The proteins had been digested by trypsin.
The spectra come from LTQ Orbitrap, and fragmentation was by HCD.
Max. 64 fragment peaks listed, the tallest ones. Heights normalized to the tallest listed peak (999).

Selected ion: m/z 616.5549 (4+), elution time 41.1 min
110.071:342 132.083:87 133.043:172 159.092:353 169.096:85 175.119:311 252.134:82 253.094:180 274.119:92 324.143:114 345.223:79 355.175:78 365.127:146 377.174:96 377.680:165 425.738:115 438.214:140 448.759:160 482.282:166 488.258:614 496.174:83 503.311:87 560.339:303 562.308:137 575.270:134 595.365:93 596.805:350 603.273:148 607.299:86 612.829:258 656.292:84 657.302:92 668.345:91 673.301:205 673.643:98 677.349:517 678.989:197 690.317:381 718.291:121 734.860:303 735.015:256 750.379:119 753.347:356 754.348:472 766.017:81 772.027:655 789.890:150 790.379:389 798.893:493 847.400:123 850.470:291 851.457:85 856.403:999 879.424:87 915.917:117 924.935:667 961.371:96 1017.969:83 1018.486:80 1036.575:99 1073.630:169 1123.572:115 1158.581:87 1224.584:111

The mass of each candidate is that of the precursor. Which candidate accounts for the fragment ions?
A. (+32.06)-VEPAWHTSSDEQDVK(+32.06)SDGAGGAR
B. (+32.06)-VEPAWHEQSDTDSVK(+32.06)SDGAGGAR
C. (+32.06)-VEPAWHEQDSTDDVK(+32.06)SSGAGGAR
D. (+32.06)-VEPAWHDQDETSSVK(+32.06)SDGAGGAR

The answer is (+32.06)-VEPAWHDQDETSSVK(+32.06)SDGAGGAR, option D.

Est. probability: 90%
Fragment annotation:
175.119  y1
488.258  y6
690.317  y8
850.470  y9
425.738  y9 2+
1036.575  y11
562.308  y12 2+
612.829  y13 2+
677.349  y14 2+
734.860  y15 2+
798.893  y16 2+
856.403  y17 2+
924.935  y18 2+
1017.969  y19 2+
678.989  y19 3+
735.015  y21 3+
668.345  y14-H2O 2+
789.890  y16-H2O 2+
790.379  y16-NH3 2+
847.400  y17-H2O 2+
169.096  internal PA
253.094  internal HD
324.143  internal WH
355.175  internal PAW
110.071  imm. H
159.092  imm. W